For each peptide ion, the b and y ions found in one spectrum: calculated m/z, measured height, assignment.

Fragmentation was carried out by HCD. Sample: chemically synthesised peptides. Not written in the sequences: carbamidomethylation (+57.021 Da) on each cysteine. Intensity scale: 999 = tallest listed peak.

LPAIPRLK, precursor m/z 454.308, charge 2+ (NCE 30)
147.113 [40][y1] 211.144 [90][b2] 260.197 [20][y2] 282.181 [210][b3] 313.721 [10][y5^2]
395.265 [20][b4] 397.766 [999][y7^2] 513.351 [569][y4] 626.435 [190][y5] 697.472 [460][y6]
794.525 [180][y7]

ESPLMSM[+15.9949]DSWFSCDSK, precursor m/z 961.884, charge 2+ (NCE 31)
147.113 [62][y1] 217.082 [51][b2] 234.145 [206][y2] 314.135 [72][b3] 349.172 [103][y3]
427.219 [196][b4] 509.202 [196][y4] 558.259 [103][b5] 596.234 [556][y5] 645.291 [21][b6]
743.303 [391][y6] 748.778 [41][y12^2] 805.320 [41][y13^2] 853.847 [999][y14^2] 897.363 [21][y15^2]
929.382 [206][y7] 1016.414 [216][y8] 1131.441 [268][y9] 1278.477 [124][y10] 1365.509 [494][y11]
1496.549 [258][y12] 1609.633 [21][y13]

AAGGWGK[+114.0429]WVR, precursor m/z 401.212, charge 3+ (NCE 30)
143.081 [290][b2] 175.119 [370][y1] 200.103 [20][b3] 257.124 [20][b4] 274.187 [230][y2]
351.706 [80][y4^2] 380.217 [50][y5^2] 460.267 [529][y3] 473.256 [370][y6^2] 501.767 [160][y7^2]
530.278 [60][y8^2] 565.796 [40][y9^2] 702.405 [300][y4] 742.363 [20][b7] 759.426 [999][y5]
945.505 [110][y6] 1002.527 [30][y7]

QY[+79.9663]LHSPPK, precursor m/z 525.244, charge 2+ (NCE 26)
147.113 [60][y1] 244.166 [200][y2] 341.218 [999][y3] 372.096 [140][b2] 403.665 [20][b6^2]
428.250 [430][y4] 452.192 [30][b7^2] 461.215 [50][y7^2] 485.180 [60][b3] 565.309 [120][y5]
622.238 [90][b4] 678.393 [180][y6] 709.271 [170][b5] 806.323 [10][b6] 903.376 [20][b7]
921.423 [70][y7]

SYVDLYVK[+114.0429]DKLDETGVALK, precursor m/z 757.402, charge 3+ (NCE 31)
147.113 [180][y1] 251.103 [999][b2] 260.197 [170][y2] 331.234 [170][y3] 350.171 [110][b3]
465.198 [160][b4] 578.282 [90][b5] 588.372 [60][y6] 715.896 [250][y12^2] 765.430 [330][y13^2]
832.441 [200][y8] 846.962 [589][y14^2] 903.504 [400][y15^2] 945.525 [80][y9] 961.017 [759][y16^2]
1010.552 [500][y17^2] 1073.620 [80][y10] 1188.647 [260][y11] 1430.785 [50][y12]

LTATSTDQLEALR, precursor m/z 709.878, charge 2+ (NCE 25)
175.119 [170][y1] 215.139 [430][b2] 286.176 [70][b3] 288.203 [110][y2] 359.240 [300][y3]
387.224 [250][b4] 473.254 [20][y8^2] 474.256 [40][b5] 488.283 [270][y4] 516.770 [90][y9^2]
567.293 [200][y10^2] 575.304 [20][b6] 601.367 [210][y5] 602.812 [320][y11^2] 653.336 [180][y12^2]
690.330 [50][b7] 729.425 [230][y6] 818.389 [40][b8] 844.452 [430][y7] 931.473 [40][b9]
945.500 [619][y8] 1032.532 [999][y9] 1060.516 [30][b10] 1131.553 [20][b11] 1133.580 [659][y10]
1204.617 [709][y11] 1244.637 [20][b12] 1305.664 [80][y12]

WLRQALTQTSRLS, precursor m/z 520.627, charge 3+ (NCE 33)
106.050 [90][y1] 219.134 [30][y2] 282.161 [30][y5^2] 292.669 [30][b4^2] 300.171 [30][b2]
328.187 [170][b5^2] 346.190 [20][y6^2] 375.235 [50][y3] 384.729 [60][b6^2] 396.714 [30][y7^2]
435.253 [90][b7^2] 462.267 [360][y4] 499.283 [30][b8^2] 563.315 [999][y5] 584.330 [100][b4]
630.855 [190][y11^2] 655.367 [579][b5] 671.373 [60][b11^2] 687.397 [240][y12^2] 691.373 [649][y6]
768.452 [390][b6] 792.421 [500][y7] 869.499 [100][b7] 905.505 [30][y8] 997.558 [10][b8]

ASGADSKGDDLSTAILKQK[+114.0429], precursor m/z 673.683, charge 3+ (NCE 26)
131.081 [40][y1^2] 159.076 [80][b2] 216.098 [20][b3] 261.156 [130][y1] 287.135 [40][b4]
315.700 [20][y4^2] 372.242 [90][y5^2] 389.214 [140][y2] 402.162 [40][b5] 407.761 [50][y6^2]
452.686 [40][b10^2] 458.285 [120][y7^2] 489.194 [10][b6] 501.801 [80][y8^2] 509.228 [140][b11^2]
517.309 [500][y3] 552.744 [130][b12^2] 603.268 [110][b13^2] 617.289 [50][b7] 630.393 [999][y4]
638.786 [220][b14^2] 673.370 [240][y11^2] 674.310 [260][b8] 695.328 [110][b15^2] 743.477 [639][y5]
751.870 [30][b16^2] 789.337 [20][b9] 809.444 [50][y14^2] 814.515 [410][y6] 866.957 [100][y15^2]
879.947 [120][b18^2] 902.476 [40][y16^2] 904.364 [220][b10] 915.562 [190][y7] 930.987 [220][y17^2]
974.503 [40][y18^2] 1002.594 [120][y8] 1017.448 [200][b11] 1104.480 [150][b12] 1205.528 [50][b13]
1276.565 [180][b14] 1389.649 [40][b15]

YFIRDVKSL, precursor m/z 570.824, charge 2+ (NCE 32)
132.102 [300][y1] 219.134 [569][y2] 311.139 [220][b2] 347.229 [90][y3] 348.179 [30][b5^2]
446.297 [60][y4] 461.761 [70][b7^2] 489.293 [50][y8^2] 505.277 [669][b8^2] 580.324 [90][b4]
695.351 [819][b5] 717.425 [120][y6] 794.420 [500][b6] 830.509 [310][y7] 922.515 [999][b7]
977.578 [170][y8] 1009.547 [50][b8]

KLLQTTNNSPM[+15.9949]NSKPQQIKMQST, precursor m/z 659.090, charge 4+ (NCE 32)
104.052 [30][immonium M] 120.066 [170][y1] 207.098 [80][y2] 242.186 [100][b2] 335.156 [70][y3]
355.270 [170][b3] 400.237 [20][b7^2] 457.259 [190][b8^2] 466.197 [30][y4] 483.329 [100][b4]
500.775 [330][b9^2] 530.776 [90][y9^2] 545.273 [999][y14^3] 549.301 [10][b10^2] 574.283 [180][y15^3]
584.377 [90][b5] 594.292 [170][y5] 594.824 [30][y10^2] 600.309 [10][b16^3] 638.340 [70][y11^2]
685.424 [90][b6] 695.361 [180][y12^2] 707.376 [70][y6] 723.356 [20][b13^2] 760.363 [40][y20^3]
768.879 [180][y13^2] 799.467 [200][b7] 817.405 [969][y14^2] 835.434 [30][y7] 860.921 [50][y15^2]
913.510 [220][b8] 917.943 [30][y16^2] 974.964 [20][y17^2] 1000.542 [120][b9] 1060.546 [140][y9]
1188.641 [10][y10]

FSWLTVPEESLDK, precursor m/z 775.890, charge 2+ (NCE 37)
147.113 [50][y1] 235.108 [60][b2] 262.140 [120][y2] 375.224 [70][y3] 409.201 [50][y7^2]
421.187 [60][b3] 462.256 [220][y4] 534.271 [10][b4] 591.298 [160][y5] 720.341 [70][y6]
817.394 [999][y7] 916.462 [150][y8] 1017.510 [210][y9] 1130.594 [90][y10]

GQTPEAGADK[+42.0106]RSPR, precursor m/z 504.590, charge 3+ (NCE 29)
186.087 [180][b2] 287.135 [70][b3] 343.209 [210][y5^2] 464.752 [50][y8^2] 500.270 [160][y9^2]
564.791 [120][y10^2] 613.318 [999][y11^2] 663.842 [390][y12^2] 685.410 [20][y5]

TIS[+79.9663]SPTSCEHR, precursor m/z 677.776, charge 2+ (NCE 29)
175.119 [170][y1] 215.139 [230][b2] 312.178 [140][y2] 382.137 [140][b3] 443.695 [200][y7^2]
487.211 [100][y8^2] 570.711 [130][y9^2] 688.283 [110][y5] 789.331 [170][y6] 886.384 [999][y7]
973.416 [210][y8] 1140.414 [150][y9]